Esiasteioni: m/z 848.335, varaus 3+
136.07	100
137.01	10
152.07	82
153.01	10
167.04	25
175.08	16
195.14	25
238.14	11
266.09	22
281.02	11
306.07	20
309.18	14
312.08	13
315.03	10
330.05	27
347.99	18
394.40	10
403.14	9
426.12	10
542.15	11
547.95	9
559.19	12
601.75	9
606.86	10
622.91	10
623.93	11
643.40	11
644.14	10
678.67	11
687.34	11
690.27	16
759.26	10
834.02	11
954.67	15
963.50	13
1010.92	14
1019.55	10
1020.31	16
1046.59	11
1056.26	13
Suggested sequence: unknown
Neutral mass: 2541.983 Da

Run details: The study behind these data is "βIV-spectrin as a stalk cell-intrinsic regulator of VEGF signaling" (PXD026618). This one is from Mus musculus. The sample: material: endothelial cells; extract: phosphopeptide enrichment, TiO2. These spectra were measured on Orbitrap Fusion Lumos. Fragment m/z values are accurate only to about 0.5.